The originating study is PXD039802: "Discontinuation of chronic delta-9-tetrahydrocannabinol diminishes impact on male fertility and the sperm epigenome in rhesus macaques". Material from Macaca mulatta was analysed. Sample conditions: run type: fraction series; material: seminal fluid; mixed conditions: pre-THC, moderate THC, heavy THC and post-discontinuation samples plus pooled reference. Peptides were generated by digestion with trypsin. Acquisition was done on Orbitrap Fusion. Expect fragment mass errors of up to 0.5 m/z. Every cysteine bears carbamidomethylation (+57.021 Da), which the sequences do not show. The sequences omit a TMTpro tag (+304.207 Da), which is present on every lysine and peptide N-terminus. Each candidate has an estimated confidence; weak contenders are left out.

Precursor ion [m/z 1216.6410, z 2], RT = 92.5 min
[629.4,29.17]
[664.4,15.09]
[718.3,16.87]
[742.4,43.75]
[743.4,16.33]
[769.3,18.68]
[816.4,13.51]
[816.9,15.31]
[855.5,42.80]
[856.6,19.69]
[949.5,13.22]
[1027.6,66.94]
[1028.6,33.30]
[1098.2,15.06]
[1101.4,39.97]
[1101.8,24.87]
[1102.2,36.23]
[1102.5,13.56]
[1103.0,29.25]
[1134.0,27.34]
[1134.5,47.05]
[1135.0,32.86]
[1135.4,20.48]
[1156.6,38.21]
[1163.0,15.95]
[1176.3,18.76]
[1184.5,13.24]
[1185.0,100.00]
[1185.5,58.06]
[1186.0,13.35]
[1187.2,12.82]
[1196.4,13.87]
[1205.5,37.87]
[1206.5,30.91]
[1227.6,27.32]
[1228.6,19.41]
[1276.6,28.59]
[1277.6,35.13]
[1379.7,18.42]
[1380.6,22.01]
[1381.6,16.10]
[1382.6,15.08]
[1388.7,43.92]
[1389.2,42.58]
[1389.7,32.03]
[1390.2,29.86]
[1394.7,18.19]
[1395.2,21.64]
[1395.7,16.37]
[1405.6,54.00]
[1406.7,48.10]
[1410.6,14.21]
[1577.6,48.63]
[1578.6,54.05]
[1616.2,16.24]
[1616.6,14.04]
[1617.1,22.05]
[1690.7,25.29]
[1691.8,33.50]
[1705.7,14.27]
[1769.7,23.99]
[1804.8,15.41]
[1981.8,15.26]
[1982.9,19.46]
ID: PGGLLLGDEAPNFEANTTVGR [0.90]
Mods: only the fixed ones
Error: +0.3 ppm
Bonds covered: 7 of 20
Organism: Macaca mulatta
Observed mass: 2431.267 Da
Residues the ladder does not order: P1-L4, G7-D8, P11-E14, A15-R21
Peaks accounted for:
629.4 → b4+
718.3 → y7+
742.4 → b5+
743.4 → b5+ iso1
855.5 → b6+
856.6 → b6+ iso1
1027.6 → b8+
1028.6 → b8+ iso1
1156.6 → b9+
1205.5 → y11+
1206.5 → y11+ iso1
1227.6 → b10+
1228.6 → b10+ iso1
1276.6 → y12+
1405.6 → y13+
1406.7 → y13+ iso1
1577.6 → y15+
1578.6 → y15+ iso1
1690.7 → y16+